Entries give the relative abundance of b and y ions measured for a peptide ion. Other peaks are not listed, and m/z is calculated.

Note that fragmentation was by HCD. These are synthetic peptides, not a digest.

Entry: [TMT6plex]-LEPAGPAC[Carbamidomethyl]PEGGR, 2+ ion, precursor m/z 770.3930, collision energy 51
#1 175.119 61 = y1
#2 232.140 9 = y2
#3 289.162 65 = y3
#4 338.148 3 = y6^2
#5 343.254 100 = b1
#6 418.204 5 = y4
#7 472.297 98 = b2
#8 515.257 30 = y5
#9 569.350 17 = b3
#10 640.387 21 = b4
#11 675.288 9 = y6
#12 697.408 53 = b5
#13 746.325 4 = y7
#14 794.461 4 = b6
#15 843.378 6 = y8
#16 865.498 2 = b7
#17 900.399 6 = y9
#18 971.436 4 = y10
#19 1068.489 10 = y11

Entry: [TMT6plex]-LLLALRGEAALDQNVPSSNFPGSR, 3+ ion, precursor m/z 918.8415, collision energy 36
#1 175.119 9 = y1
#2 319.172 2 = y3
#3 343.254 18 = b1
#4 416.225 18 = y4
#5 455.326 7 = b6^2
#6 456.338 11 = b2
#7 474.730 10 = y9^2
#8 548.358 9 = b8^2
#9 563.294 6 = y5
#10 569.422 7 = b3
#11 583.877 5 = b9^2
#12 619.395 10 = b10^2
#13 640.460 8 = b4
#14 675.937 9 = b11^2
#15 677.337 4 = y6
#16 733.451 90 = b12^2
#17 753.544 6 = b5
#18 764.369 6 = y7
#19 797.480 27 = b13^2
#20 851.401 10 = y8
#21 854.501 79 = b14^2
#22 904.036 30 = b15^2
#23 909.645 1 = b6
#24 948.453 100 = y9
#25 996.078 1 = b17^2
#26 1001.490 1 = y19^2
#27 1047.522 10 = y10
#28 1058.032 2 = y20^2
#29 1093.551 5 = y21^2
#30 1095.709 2 = b8
#31 1096.615 4 = b19^2
#32 1150.093 7 = y22^2
#33 1161.565 9 = y11
#34 1166.746 1 = b9
#35 1170.150 3 = b20^2
#36 1206.635 14 = y23^2
#37 1237.783 4 = b10
#38 1289.623 28 = y12
#39 1350.867 2 = b11
#40 1404.650 5 = y13
#41 1465.894 6 = b12
#42 1517.734 2 = y14
#43 1588.771 1 = y15
#44 1593.953 1 = b13
#45 1659.808 2 = y16
#46 1707.995 3 = b14
#47 1807.064 2 = b15
#48 1845.873 1 = y18

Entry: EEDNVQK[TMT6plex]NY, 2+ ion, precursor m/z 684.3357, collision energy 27
#1 182.081 4 = y1
#2 259.092 7 = b2
#3 296.124 10 = y2
#4 374.119 3 = b3
#5 440.758 2 = y5^2
#6 488.162 9 = b4
#7 536.777 4 = b7^2
#8 587.231 17 = b5
#9 593.799 4 = b8^2
#10 653.382 47 = y3
#11 715.289 2 = b6
#12 781.441 100 = y4
#13 880.509 18 = y5
#14 994.552 9 = y6
#15 1072.547 11 = b7
#16 1109.579 15 = y7

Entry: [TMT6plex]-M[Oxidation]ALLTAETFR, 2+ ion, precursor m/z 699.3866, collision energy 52
#1 175.119 100 = y1
#2 322.187 24 = y2
#3 377.206 10 = b1
#4 423.235 33 = y3
#5 448.243 14 = b2
#6 552.278 3 = y4
#7 561.327 9 = b3
#8 623.315 18 = y5
#9 674.411 4 = b4
#10 724.362 6 = y6
#11 837.446 3 = y7
#12 950.531 5 = y8
#13 1021.568 6 = y9

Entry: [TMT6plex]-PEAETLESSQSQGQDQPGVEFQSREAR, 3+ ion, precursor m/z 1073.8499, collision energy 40
#1 175.119 83 = y1
#2 246.156 82 = y2
#3 373.699 8 = y6^2
#4 375.199 27 = y3
#5 447.233 32 = y7^2
#6 456.266 68 = b2
#7 511.754 10 = y8^2
#8 527.303 35 = b3
#9 589.799 15 = y10^2
#10 638.326 61 = y11^2
#11 656.345 81 = b4
#12 702.355 81 = y12^2
#13 757.393 100 = b5
#14 870.477 67 = b6
#15 893.459 15 = y7
#16 999.520 97 = b7
#17 1022.501 13 = y8
#18 1067.499 9 = y19^2
#19 1086.552 42 = b8
#20 1111.015 11 = y20^2
#21 1173.584 16 = b9
#22 1275.644 23 = y11
#23 1282.602 10 = y23^2
#24 1301.642 17 = b10
#25 1382.642 8 = y25^2
#26 1403.703 24 = y12
#27 1523.215 9 = b26^2

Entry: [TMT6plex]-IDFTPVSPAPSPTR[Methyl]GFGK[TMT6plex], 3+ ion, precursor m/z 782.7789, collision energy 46
#1 343.254 18 = b1
#2 376.276 9 = y1
#3 433.297 13 = y2
#4 458.281 100 = b2
#5 503.306 2 = y7^2
#6 580.366 7 = y3
#7 595.348 3 = y9^2
#8 605.350 31 = b3
#9 637.387 23 = y4
#10 679.393 7 = y11^2
#11 706.397 36 = b4
#12 722.909 2 = y12^2
#13 803.450 4 = b5
#14 902.518 6 = b6
#15 989.551 4 = b7
#16 1189.689 3 = y9
#17 1357.779 4 = y11
#18 1444.811 2 = y12
#19 1640.932 2 = y14